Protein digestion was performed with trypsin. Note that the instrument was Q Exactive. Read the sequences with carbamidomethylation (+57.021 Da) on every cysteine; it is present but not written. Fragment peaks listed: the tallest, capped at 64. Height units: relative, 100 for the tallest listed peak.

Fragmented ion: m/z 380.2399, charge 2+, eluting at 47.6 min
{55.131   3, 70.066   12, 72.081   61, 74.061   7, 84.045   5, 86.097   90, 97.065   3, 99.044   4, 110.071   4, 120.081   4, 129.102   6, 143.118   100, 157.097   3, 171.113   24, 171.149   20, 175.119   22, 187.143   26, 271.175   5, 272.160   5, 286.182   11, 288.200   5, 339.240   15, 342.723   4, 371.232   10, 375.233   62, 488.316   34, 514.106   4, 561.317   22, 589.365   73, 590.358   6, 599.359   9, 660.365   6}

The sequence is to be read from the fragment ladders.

The precursor m/z of 380.2399 at charge 2+ translates to a neutral mass of 758.465 Da.

y ladder, starting at 19.018 for water plus a proton, read from the C-terminus:
y1 175.119: +156.101 = R
y2 288.200: +113.081 = L/I
y3 375.233: +87.033 = S
y4 488.316: +113.083 = L/I
y5 589.365: +101.049 = T
Subtracting the last y ion from MH+: 170.11 = possibly A + V, or G + L/I

Take a proton (1.007) as the start and read the b series from the N-terminus:
b2 171.113: +170.106 = possibly A + V, or G + L/I
b3 272.160: +101.047 = T

Combined: [gap 170.106]TLSLR. These steps give only the mass of each gap. Read L as L or I.

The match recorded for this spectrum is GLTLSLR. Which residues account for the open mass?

- GL: calculated 170.106, observed 170.106
Calculated mass 758.465 Da; observed 758.465 Da.

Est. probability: 0.99
Interpreted peaks:
y1	175.119
y2	288.200
y3	375.233
y4	488.316
y5	589.365
b2	171.113
b3	272.160
y2-NH3	271.175
y5-H2O++	286.182
y6-H2O++	342.723
a2	143.118
precursor-H2O++	371.232
imm(T)	74.061
imm(L/I)	86.097